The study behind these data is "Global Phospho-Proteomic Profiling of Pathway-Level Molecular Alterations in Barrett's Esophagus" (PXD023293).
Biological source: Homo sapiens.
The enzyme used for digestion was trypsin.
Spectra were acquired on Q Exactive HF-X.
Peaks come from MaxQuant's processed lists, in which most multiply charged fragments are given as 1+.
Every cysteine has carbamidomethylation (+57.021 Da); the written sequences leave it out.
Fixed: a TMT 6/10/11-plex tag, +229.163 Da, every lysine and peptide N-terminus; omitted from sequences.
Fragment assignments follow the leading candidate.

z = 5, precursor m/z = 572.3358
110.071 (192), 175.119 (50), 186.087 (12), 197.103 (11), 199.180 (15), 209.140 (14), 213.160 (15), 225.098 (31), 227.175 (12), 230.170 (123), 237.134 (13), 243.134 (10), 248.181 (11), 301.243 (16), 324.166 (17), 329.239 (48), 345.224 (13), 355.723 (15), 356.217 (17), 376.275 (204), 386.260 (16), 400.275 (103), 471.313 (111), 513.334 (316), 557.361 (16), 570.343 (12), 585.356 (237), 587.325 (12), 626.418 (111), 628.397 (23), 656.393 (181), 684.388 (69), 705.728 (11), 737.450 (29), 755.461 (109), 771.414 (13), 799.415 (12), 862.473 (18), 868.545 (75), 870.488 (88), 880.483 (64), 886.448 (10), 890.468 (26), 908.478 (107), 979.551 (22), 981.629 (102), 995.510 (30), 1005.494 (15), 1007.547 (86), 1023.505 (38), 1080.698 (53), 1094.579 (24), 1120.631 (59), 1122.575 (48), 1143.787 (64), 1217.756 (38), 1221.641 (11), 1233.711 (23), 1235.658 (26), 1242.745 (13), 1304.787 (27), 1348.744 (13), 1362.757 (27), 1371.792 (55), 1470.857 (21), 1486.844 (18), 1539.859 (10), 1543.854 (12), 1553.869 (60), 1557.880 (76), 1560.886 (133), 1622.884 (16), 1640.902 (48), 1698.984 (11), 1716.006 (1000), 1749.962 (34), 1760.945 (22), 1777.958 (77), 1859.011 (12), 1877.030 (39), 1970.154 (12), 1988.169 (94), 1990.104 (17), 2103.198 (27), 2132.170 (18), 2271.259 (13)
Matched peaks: 376.275 is y1, 513.334 is y2, 626.418 is y3, 868.545 is y5, 981.629 is y6, 1080.698 is y7, 1217.756 is y8, 1304.787 is y9, 1988.169 is y13, 329.239 is b1, 400.275 is b2, 471.313 is b3, 585.356 is b4, 656.393 is b5, 755.461 is b6, 870.488 is b7, 1553.869 is b11, 1640.902 is b12, 1777.958 is b13, 1877.030 is b14, 1990.104 is b15, 2103.198 is b16, 1970.154 is y13-H2O, 737.450 is b6-H2O, 1622.884 is b12-H2O, 1760.945 is b13-NH3, 880.483 is b13-H2O++, 1859.011 is b14-H2O, 301.243 is a1, 557.361 is a4, 628.397 is a5, 1749.962 is a13, 186.087 is internal-AN, 197.103 is internal-SH-CO, 199.180 is internal-LI-CO, 209.140 is internal-HV-CO, 213.160 is internal-VL, 225.098 is internal-SH, 227.175 is internal-LI, 237.134 is internal-HV, 243.134 is internal-IE, 324.166 is internal-SHV, 356.217 is internal-LIE, 570.343 is internal-DPK, 684.388 is internal-DPKN, 908.478 is internal-PKNDSH, 110.071 is Imm-H, 230.170 is intact tag
Best match: VAANAVDPKNDSHVLIELHK
Assignment confidence: almost certain, 99%
Competing matches: none in contention
Molecular formula: C119[13C]12H216N31[15N]3O36
Explained intensity: 60%
Cleavages seen: 16 of 19
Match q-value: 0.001
From protein: Cdc42-interacting protein 4 (TRIP10, Q15642)
Order not shown by the fragments: P8-D11